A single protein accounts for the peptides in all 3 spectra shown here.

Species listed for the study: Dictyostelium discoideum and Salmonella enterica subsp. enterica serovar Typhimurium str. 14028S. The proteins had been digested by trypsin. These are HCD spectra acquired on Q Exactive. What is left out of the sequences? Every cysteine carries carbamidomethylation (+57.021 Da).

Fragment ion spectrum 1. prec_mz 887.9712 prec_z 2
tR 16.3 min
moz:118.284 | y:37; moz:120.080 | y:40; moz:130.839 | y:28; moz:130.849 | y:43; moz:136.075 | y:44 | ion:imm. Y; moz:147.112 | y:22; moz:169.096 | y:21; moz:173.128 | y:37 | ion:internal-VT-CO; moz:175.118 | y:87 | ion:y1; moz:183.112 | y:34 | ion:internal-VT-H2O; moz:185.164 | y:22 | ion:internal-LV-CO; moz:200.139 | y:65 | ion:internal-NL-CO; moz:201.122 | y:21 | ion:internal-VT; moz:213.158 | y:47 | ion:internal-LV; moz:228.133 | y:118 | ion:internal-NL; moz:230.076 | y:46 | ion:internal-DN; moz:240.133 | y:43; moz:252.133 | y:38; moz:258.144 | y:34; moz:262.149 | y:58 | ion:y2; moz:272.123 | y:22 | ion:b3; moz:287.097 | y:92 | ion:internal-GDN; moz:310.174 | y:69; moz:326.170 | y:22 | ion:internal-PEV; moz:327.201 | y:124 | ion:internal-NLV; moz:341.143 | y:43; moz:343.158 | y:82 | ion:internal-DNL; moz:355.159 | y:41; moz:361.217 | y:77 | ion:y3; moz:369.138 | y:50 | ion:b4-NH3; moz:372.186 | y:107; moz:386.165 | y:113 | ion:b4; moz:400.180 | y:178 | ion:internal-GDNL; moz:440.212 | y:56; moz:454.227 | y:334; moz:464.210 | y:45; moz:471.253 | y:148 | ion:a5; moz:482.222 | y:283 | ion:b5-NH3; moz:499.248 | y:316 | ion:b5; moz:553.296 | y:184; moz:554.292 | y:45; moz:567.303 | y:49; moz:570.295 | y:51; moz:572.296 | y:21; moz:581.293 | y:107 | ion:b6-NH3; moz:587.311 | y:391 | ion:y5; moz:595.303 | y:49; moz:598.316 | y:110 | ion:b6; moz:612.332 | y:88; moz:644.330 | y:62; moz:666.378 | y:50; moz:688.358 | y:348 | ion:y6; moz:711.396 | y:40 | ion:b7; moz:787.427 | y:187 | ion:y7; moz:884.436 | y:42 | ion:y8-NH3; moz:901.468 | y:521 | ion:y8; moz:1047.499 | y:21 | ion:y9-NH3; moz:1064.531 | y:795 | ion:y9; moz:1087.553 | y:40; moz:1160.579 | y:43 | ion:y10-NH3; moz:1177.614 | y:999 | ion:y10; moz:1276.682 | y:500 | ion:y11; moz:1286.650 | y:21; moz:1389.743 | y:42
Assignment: VGDNLVLYNVTPEVSR
Conf.: 0.99
Lower-ranked matches: -

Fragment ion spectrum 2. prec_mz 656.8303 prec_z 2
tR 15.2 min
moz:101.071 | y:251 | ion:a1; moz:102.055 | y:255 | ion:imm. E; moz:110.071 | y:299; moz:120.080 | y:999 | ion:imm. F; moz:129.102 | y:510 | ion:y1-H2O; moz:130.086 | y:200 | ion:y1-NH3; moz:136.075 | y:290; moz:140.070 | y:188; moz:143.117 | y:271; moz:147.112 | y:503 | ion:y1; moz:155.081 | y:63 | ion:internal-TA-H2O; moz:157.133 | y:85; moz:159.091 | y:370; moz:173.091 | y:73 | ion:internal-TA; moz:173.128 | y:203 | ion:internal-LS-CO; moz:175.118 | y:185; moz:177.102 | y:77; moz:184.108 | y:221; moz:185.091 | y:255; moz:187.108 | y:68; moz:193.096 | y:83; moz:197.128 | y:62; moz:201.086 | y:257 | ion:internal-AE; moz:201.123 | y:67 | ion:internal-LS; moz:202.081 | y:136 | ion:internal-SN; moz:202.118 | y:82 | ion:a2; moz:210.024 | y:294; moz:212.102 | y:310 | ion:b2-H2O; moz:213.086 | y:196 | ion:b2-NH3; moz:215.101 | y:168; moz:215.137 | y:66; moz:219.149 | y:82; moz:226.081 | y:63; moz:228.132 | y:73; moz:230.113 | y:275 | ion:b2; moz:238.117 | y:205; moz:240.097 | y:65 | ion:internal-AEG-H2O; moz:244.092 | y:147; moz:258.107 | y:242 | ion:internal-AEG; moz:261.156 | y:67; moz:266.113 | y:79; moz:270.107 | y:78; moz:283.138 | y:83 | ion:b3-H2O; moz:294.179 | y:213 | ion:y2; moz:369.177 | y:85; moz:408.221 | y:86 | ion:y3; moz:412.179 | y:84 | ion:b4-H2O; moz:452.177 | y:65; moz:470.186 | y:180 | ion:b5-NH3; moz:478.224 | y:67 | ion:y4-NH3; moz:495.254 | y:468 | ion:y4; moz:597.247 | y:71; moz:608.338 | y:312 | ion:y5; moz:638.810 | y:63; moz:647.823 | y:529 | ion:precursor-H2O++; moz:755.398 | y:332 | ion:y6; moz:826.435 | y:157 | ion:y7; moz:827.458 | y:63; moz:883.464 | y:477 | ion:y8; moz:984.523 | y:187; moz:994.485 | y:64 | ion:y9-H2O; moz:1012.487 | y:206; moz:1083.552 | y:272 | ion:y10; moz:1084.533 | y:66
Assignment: QTAEGAFLSNFK
Conf.: 0.99
Lower-ranked matches: -

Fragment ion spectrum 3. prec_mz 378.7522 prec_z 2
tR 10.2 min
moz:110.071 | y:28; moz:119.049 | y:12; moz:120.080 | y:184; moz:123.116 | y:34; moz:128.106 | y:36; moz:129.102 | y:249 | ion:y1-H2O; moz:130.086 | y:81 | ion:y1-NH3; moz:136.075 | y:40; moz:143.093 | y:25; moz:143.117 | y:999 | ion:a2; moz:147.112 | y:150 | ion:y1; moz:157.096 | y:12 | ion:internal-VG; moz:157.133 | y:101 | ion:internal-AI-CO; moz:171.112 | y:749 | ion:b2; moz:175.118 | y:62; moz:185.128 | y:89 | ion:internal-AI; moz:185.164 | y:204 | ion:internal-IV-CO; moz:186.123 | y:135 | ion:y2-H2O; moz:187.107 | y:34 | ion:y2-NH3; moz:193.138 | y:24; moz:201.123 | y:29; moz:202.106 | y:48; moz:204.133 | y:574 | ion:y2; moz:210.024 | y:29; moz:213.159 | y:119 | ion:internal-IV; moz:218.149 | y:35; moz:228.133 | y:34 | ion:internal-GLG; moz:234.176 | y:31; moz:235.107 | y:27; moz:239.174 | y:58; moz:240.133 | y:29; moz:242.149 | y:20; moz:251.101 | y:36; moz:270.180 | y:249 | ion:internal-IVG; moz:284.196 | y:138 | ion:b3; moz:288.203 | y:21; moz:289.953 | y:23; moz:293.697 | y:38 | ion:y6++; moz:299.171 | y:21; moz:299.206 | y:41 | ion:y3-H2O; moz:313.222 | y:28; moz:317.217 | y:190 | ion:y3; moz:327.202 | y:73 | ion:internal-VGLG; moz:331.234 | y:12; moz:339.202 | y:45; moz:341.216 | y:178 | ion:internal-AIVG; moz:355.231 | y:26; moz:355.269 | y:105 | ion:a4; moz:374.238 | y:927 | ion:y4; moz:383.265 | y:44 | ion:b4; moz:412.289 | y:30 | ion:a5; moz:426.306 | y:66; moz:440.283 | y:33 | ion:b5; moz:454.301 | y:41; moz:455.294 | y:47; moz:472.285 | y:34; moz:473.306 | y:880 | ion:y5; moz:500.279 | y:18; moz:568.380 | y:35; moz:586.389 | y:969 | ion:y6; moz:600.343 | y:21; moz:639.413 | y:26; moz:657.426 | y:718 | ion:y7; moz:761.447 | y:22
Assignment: VAIVGLGK
Conf.: 0.99
Lower-ranked matches: -

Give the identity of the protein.
Cytosol aminopeptidase (lap, Q5V9F0, Dictyostelium discoideum).

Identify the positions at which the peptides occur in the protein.
VGDNLVLYNVTPEVSR (76-91), VAIVGLGK (92-99), QTAEGAFLSNFK (144-155).

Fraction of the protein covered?
36 of 520 amino acid residues (7%).